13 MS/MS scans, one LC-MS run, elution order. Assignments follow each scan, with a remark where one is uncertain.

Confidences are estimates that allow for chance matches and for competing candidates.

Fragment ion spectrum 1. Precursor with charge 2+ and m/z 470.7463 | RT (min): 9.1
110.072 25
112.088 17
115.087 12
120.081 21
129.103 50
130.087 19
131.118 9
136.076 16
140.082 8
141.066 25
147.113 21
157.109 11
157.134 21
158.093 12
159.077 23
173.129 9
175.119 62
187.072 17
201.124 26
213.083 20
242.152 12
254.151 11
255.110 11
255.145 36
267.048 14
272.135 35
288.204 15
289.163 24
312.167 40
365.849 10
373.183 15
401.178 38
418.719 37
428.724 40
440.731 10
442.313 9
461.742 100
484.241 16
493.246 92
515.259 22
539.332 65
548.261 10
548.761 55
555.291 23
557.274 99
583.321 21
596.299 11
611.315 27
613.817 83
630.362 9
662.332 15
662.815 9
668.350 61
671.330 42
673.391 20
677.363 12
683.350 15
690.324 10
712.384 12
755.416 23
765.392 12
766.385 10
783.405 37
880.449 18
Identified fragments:
mz,ion
175.119,y1 +R
683.350,y6
159.077,b2 +SA
484.241,b5 +VPE
157.109,y1-H2O
158.093,y1-NH3
255.145,y2-NH3
312.167,y3-NH3
765.392,y7-NH3
418.719,y8-NH3++
141.066,b2-H2O
461.742,precursor-H2O++
112.088,imm. R-NH3
Candidates, best first: {"SAVPEQGPR": "95%"}
PTMs: none
Mass error: +0.7 ppm
Backbone bonds with an ion: 4 of 8
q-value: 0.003
Protein: Unconventional myosin-VIIb isoform X1 (myo7ba, A0AB32TRG3)

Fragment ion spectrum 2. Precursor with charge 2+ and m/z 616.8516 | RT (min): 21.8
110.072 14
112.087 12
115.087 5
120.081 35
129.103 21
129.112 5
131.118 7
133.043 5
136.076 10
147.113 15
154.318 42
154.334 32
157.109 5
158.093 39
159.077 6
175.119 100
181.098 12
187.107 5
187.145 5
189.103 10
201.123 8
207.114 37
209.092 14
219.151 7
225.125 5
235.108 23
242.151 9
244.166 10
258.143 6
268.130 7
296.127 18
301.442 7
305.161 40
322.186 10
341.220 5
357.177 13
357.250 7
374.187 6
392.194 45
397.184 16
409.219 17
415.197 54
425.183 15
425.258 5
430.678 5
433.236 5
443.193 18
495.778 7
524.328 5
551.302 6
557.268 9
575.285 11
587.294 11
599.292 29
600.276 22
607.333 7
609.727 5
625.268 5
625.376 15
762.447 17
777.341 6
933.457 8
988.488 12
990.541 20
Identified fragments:
mz,ion
175.119,y1 +R
425.258,y3 +LH
524.328,y4 +V
625.376,y5 +T
762.447,y6 +H
990.541,y8 +DL
495.778,y8++
242.151,b2 +IQ
357.177,b3 +D
157.109,y1-H2O
158.093,y1-NH3
551.302,y9-NH3++
225.125,b2-NH3
607.333,precursor-H2O++
110.072,imm. H
112.087,imm. R-NH3
129.112,imm. R
Candidates, best first: {"IQDLHTVLHR via the M+1 peak": "99%"}
PTMs: none
Backbone bonds with an ion: 7 of 9
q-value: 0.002
Protein: V-type proton ATPase subunit a (atp6v0a2b, A2BEG0)

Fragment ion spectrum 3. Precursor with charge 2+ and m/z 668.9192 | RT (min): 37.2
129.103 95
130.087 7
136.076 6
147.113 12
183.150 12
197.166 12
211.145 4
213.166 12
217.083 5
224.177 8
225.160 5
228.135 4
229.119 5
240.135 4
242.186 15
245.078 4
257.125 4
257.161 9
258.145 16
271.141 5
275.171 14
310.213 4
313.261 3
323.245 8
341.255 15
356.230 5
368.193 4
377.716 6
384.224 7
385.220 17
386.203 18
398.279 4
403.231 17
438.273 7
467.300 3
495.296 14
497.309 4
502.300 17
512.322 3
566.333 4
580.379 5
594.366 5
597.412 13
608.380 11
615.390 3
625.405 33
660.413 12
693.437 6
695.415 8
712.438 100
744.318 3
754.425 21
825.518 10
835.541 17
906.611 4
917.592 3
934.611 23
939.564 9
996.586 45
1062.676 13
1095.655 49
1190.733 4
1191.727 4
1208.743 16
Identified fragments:
mz,ion
147.113,y1 +K
275.171,y2 +Q
403.231,y3 +Q
502.300,y4 +V
615.390,y5 +L
712.438,y6 +P
825.518,y7 +I
939.564,y8 +N
996.586,y9 +G
1095.655,y10 +V
1208.743,y11 +L
242.186,b2 +KL
341.255,b3 +V
398.279,b4 +G
512.322,b5 +N
625.405,b6 +I
835.541,b8 +PL
934.611,b9 +V
1062.676,b10 +Q
1190.733,b11 +Q
129.103,y1-H2O
130.087,y1-NH3
257.161,y2-H2O
258.145,y2-NH3
385.220,y3-H2O
386.203,y3-NH3
695.415,y6-NH3
224.177,b2-H2O
225.160,b2-NH3
323.245,b3-H2O
495.296,b5-NH3
608.380,b6-NH3
917.592,b9-NH3
313.261,a3
597.412,a6
906.611,a9
660.413,precursor-NH3++
183.150,internal IP-CO
211.145,internal IP
228.135,internal NI
257.125,internal QQ
271.141,internal VGN
310.213,internal PLV
384.224,internal LVGN
438.273,internal NIPL
566.333,internal PLVQQ
1191.727,b11 M+1
Candidates, best first: {"KLVGNIPLVQQK": "99%"}
PTMs: none
Mass error: +0.0 ppm
Backbone bonds with an ion: 11 of 11
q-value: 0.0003
Protein: Collagen alpha-6(VI) chain isoform X1 (LOC100535278, A0AC58H351)

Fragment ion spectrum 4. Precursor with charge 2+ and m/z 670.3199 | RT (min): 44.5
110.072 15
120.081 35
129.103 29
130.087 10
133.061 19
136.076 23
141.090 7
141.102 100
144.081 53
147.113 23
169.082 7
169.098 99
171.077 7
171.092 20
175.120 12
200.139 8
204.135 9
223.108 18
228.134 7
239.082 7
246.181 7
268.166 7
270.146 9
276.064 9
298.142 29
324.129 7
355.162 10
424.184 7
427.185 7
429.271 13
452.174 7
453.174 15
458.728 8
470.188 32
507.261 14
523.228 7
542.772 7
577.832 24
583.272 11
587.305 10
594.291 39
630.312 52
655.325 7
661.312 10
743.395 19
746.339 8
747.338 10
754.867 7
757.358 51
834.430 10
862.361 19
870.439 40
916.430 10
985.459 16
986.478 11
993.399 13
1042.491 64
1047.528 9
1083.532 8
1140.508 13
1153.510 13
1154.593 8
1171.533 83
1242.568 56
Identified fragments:
mz,ion
147.113,y1 +K
246.181,y2 +V
507.261,y4 +C(+57.02)T
594.291,y5 +S
757.358,y6 +Y
870.439,y7 +I
985.459,y8 +D
1042.491,y9 +G
1171.533,y10 +E
1242.568,y11 +A
169.098,b2 +PA
298.142,b3 +E
355.162,b4 +G
470.188,b5 +D
583.272,b6 +I
746.339,b7 +Y
993.399,b9 +SC(+57.02)
129.103,y1-H2O
130.087,y1-NH3
1153.510,y10-H2O
452.174,b5-H2O
141.102,a2
270.146,a3
661.312,precursor-H2O++
136.076,imm. Y
Candidates, best first: {"PAEGDIYSC(+57.02)TVK": "90%"}
PTMs: carbamidomethylation on C9
Mass error: +9.5 ppm
Backbone bonds with an ion: 11 of 11
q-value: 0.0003
Protein: Major histocompatibility complex class II DAA (mhc2daa, A0AC58GBF5)

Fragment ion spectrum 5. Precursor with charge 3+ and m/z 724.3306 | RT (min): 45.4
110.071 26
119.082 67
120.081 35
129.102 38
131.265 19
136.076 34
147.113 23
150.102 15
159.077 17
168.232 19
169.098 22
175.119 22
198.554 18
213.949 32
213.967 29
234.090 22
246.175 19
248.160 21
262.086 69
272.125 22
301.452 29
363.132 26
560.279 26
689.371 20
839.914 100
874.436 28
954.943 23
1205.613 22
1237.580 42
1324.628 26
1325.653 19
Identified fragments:
mz,ion
147.113,y1 +K
248.160,y2 +T
874.436,y7
1237.580,y10 +PHE
1324.628,y11 +S
839.914,y15++
954.943,y17++ +TE
262.086,b2 +TC(+57.02)
363.132,b3 +T
129.102,y1-H2O
234.090,a2
159.077,internal AS
169.098,internal PA
110.071,imm. H
Candidates, best first: {"TC(+57.02)TEPASVSPHEWPDDITK via the M+1 peak": "90%"}
PTMs: carbamidomethylation on C2
Backbone bonds with an ion: 8 of 18
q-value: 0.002

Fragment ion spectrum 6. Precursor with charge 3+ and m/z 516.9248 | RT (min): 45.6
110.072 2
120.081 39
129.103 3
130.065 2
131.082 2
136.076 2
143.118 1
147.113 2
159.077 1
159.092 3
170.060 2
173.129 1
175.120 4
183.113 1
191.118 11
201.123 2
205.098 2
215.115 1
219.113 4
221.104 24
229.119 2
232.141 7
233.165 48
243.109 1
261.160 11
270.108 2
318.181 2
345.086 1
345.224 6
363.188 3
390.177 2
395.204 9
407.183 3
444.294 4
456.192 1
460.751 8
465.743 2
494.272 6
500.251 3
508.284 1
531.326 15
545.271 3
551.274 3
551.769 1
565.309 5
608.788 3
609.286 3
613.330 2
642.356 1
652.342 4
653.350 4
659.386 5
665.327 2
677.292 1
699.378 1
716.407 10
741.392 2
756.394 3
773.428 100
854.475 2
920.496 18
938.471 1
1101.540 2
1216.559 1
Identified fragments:
mz,ion
147.113,y1 +K
363.188,y3 +SE
500.251,y4 +H
613.330,y5 +L
741.392,y6 +Q
854.475,y7 +L
1101.540,y9 +SC(+57.02)
551.274,y9++
1216.559,y10 +D
608.788,y10++
665.327,y11++ +I
219.113,b2 +AF
129.103,y1-H2O
191.118,a2
110.072,imm. H
120.081,imm. F
609.286,y10++ M+1
Candidates, best first: {"AFIDSC(+57.02)LQLHSEK via the M+1 peak": "98%"}
PTMs: carbamidomethylation on C6
Backbone bonds with an ion: 9 of 12
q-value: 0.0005
Protein: Long-chain specific acyl-CoA dehydrogenase, mitochondrial (acadl, Q7ZYX3)

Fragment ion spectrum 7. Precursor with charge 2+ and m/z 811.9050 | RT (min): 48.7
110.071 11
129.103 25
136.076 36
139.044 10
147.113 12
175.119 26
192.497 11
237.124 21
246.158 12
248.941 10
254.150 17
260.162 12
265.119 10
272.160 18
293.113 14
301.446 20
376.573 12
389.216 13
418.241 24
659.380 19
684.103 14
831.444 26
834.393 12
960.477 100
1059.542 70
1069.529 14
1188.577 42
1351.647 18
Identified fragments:
mz,ion
175.119,y1 +R
246.158,y2 +A
418.241,y4 +TA
659.380,y6 +QI
831.444,y7 +D(+57.02)
960.477,y8 +E
1059.542,y9 +V
1188.577,y10 +E
1351.647,y11 +Y
272.160,b3 +LGT
254.150,b3-H2O
237.124,internal TY-CO
265.119,internal TY
293.113,internal YE
136.076,imm. Y
Candidates, best first: {"LGTYEVED(+57.02)QITAAR": "70%"}

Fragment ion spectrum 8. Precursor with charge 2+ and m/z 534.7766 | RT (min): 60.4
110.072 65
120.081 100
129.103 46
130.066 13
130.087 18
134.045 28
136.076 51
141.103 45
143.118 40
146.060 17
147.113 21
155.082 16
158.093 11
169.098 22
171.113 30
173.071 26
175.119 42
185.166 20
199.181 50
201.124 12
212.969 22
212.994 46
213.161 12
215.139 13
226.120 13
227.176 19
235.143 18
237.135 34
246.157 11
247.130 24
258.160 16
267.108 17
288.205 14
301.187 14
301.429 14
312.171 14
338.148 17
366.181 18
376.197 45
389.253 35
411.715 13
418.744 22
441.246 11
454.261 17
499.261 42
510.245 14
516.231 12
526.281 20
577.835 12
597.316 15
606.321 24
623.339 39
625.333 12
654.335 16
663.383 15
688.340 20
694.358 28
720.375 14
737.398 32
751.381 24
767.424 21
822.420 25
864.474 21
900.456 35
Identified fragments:
mz,ion
134.045,y1 +D
247.130,y2 +L
625.333,y6
900.456,y9 +GFA
499.261,y10++ +P
169.098,b2 +AP
226.120,b3 +G
411.715,b9++
141.103,a2
510.245,internal PGFAH
110.072,imm. H
120.081,imm. F
Candidates, best first: {"APGFAHLAGLD": "80%"}

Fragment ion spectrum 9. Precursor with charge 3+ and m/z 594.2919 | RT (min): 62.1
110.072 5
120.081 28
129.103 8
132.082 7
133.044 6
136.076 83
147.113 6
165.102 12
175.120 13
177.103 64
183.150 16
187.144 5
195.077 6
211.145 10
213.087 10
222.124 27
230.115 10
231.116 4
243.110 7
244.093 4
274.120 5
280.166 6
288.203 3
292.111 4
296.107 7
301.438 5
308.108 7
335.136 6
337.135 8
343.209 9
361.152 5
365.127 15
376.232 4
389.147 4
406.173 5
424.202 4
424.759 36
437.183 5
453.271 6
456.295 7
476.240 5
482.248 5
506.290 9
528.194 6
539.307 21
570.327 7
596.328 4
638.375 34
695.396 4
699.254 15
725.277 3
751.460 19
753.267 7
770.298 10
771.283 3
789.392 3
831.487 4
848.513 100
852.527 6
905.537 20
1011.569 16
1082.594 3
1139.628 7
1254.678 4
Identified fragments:
mz,ion
175.120,y1 +R
288.203,y2 +L
539.307,y4 +NH
638.375,y5 +V
751.460,y6 +L
376.232,y6++
848.513,y7 +P
424.759,y7++
1011.569,y8 +Y
506.290,y8++
1082.594,y9 +A
1139.628,y10 +G
570.327,y10++
365.127,b2 +(+57.02)-FC(+57.02)
528.194,b3 +Y
699.254,b5 +NG
770.298,b6 +A
831.487,y7-NH3
753.267,b6-NH3
177.103,a1
337.135,a2
183.150,internal PL-CO
211.145,internal PL
243.110,internal NGA
335.136,internal YNG
406.173,internal YNGA
110.072,imm. H
120.081,imm. F
133.044,imm. C(cam)
136.076,imm. Y
Candidates, best first: {"(+57.02)-FC(+57.02)YNGAYPLVNHLR": "75%"}

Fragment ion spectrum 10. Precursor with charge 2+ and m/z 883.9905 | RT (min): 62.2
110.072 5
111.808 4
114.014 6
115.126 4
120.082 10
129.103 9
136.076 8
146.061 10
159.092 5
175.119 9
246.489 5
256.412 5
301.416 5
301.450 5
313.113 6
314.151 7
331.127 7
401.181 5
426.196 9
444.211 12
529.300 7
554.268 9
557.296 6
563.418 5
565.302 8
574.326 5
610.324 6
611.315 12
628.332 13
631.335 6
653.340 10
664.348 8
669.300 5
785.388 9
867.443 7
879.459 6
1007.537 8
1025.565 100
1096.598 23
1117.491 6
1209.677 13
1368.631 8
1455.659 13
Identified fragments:
mz,ion
574.326,y6
631.335,y7 +G
1025.565,y11
1096.598,y12 +A
1209.677,y13 +L
444.211,b4
557.296,b5 +L
129.103,y1-H2O
1007.537,y11-H2O
426.196,b4-H2O
653.340,b6-NH3
529.300,a5
313.113,internal NDT-H2O
331.127,internal NDT
Candidates, best first: {"INDTLLAPPTVGGGLAEK via the M+1 peak": "90%"}
PTMs: none
Backbone bonds with an ion: 6 of 17
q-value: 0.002
Protein: Ral GTPase-activating protein subunit beta (ralgapb, A0A8M9Q110)

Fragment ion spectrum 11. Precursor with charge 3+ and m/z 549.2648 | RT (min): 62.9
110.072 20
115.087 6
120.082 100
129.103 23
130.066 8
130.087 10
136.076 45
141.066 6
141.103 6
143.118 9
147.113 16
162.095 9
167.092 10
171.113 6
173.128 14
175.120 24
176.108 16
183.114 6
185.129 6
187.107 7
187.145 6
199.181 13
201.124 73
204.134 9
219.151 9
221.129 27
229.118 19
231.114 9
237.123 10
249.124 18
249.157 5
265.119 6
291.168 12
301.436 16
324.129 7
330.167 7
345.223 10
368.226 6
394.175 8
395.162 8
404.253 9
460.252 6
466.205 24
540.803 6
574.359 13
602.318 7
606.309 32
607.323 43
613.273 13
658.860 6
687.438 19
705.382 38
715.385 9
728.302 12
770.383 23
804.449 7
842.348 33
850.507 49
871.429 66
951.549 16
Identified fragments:
mz,ion
147.113,y1 +K
204.134,y2 +G
291.168,y3 +S
404.253,y4 +L
606.309,y6 +SD
705.382,y7 +V
804.449,y8 +V
324.129,b2 +H(+57.02)E
395.162,b3 +A
466.205,b4 +A
613.273,b5 +F
728.302,b6 +D
842.348,b7 +N
129.103,y1-H2O
130.087,y1-NH3
187.107,y2-NH3
167.092,a1
110.072,imm. H
120.082,imm. F
Candidates, best first: {"H(+57.02)EAAFDNVVSDLSGK": "35%", "(+57.02)-HEAAFDNVVSDLSGK": "20%", "HE(+57.02)AAFDNVVSDLSGK": "15%"}

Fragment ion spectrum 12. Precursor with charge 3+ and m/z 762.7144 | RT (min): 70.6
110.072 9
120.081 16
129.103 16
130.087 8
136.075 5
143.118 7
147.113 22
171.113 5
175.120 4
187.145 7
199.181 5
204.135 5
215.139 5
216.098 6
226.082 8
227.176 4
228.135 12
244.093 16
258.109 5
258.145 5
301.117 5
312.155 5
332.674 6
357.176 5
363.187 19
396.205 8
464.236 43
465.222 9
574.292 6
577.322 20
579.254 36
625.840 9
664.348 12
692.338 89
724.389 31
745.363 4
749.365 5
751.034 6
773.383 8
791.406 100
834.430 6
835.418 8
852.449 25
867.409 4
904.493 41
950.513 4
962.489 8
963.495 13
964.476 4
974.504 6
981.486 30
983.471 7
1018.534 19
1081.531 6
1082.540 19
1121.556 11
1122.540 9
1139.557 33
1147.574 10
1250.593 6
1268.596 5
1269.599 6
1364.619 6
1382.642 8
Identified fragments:
mz,ion
147.113,y1 +K
363.187,y3 +SE
464.236,y4 +T
577.322,y5 +I
724.389,y6 +F
852.449,y7 +Q
981.486,y8 +E
1082.540,y9 +T
1139.557,y10 +G
1268.596,y11 +E
1382.642,y12 +N
579.254,b5
692.338,b6 +I
791.406,b7 +V
396.205,b7++
904.493,b8 +I
1018.534,b9 +N
1147.574,b10 +E
574.292,b10++
962.489,b17++
129.103,y1-H2O
130.087,y1-NH3
258.145,y2-H2O
834.430,y7-H2O
835.418,y7-NH3
1121.556,y10-H2O
1122.540,y10-NH3
1250.593,y11-H2O
171.113,a2
664.348,a6
187.145,internal IT-CO
215.139,internal IT
216.098,internal NE-CO
226.082,internal NE-H2O
228.135,internal NI
244.093,internal NE
258.109,internal EQ
301.117,internal NEG
357.176,internal INE
110.072,imm. H
120.081,imm. F
1269.599,y11 M+1
Candidates, best first: {"(+27.99)-LGEHNIVINEGTEQFITSEK": "60%"}

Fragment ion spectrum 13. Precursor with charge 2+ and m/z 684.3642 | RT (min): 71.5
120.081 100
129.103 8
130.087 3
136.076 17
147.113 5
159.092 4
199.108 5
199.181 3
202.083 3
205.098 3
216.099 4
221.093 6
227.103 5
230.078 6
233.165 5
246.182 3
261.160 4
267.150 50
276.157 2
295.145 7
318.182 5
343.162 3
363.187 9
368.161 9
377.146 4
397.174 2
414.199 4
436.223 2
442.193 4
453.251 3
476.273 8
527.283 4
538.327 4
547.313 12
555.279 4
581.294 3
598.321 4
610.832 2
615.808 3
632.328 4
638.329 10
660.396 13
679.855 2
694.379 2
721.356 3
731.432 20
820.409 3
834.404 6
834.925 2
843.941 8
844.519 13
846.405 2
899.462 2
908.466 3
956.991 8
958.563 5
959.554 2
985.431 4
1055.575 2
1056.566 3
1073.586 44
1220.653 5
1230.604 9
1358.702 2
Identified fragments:
mz,ion
147.113,y1 +K
276.157,y2 +E
363.187,y3 +S
476.273,y4 +L
547.313,y5 +A
660.396,y6 +L
731.432,y7 +A
844.519,y8 +L
958.563,y9 +N
1073.586,y10 +N(+0.98)
1220.653,y11 +F
610.832,y11++
295.145,b2 +FF
129.103,y1-H2O
130.087,y1-NH3
1055.575,y10-H2O
1056.566,y10-NH3
267.150,a2
202.083,internal N(+0.98)N-CO
230.078,internal N(+0.98)N
343.162,internal N(+0.98)NL
377.146,internal FN(+0.98)N
414.199,internal N(+0.98)NLA
120.081,imm. F
Candidates, best first: {"FFN(+0.98)NLALALSEK": "80%", "FFNN(+0.98)LALALSEK": "15%"}

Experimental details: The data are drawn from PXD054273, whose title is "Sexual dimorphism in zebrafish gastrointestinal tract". The sample originates from Danio rerio. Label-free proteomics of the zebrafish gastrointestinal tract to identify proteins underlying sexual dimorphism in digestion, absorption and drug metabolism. Experimental condition: material: gastrointestinal tract. The enzyme used for digestion was trypsin. MS/MS on Q Exactive HF, fragmentation by HCD.